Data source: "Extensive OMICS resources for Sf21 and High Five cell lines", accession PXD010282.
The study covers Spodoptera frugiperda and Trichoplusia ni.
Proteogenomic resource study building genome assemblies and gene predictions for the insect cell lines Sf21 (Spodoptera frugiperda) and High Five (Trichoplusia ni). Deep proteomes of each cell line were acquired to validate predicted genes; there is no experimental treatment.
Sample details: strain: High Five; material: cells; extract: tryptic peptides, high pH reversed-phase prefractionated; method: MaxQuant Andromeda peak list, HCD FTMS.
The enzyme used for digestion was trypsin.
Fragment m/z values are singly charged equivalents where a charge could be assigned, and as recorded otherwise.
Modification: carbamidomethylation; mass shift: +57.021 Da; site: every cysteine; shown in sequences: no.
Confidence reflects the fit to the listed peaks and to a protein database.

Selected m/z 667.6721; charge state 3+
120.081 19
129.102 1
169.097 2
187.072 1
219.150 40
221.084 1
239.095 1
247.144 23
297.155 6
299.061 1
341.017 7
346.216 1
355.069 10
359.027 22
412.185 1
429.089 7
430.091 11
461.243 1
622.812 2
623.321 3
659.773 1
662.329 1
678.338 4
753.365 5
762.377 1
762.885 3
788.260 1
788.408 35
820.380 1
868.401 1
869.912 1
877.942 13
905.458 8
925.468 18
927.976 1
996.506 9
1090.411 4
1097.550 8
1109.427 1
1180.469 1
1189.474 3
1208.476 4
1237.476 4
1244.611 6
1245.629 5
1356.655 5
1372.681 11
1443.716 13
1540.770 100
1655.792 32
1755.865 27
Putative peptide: FVVDPAQFTAHPNTMLGR
ID confidence: 99%
Runners-up: nothing close
Modifications: none
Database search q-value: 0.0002
Measured neutral mass: 1999.994 Da
Stretches of unproven order: F1-V2, P12-R18
Fragment annotation: 788.408 = y7, 925.468 = y8, 996.506 = y9, 1097.550 = y10, 1244.611 = y11, 622.812 = y11^2, 1372.681 = y12, 1443.716 = y13, 1540.770 = y14, 1655.792 = y15, 877.942 = y16^2, 247.144 = b2, 346.216 = b3, 461.243 = b4, 678.338 = y12-NH3^2, 762.377 = y14-NH3^2, 820.380 = b15-NH3^2, 219.150 = a2, 169.097 = int. PA, 297.155 = int. PAQ, 412.185 = int. DPAQ, 120.081 = immonium F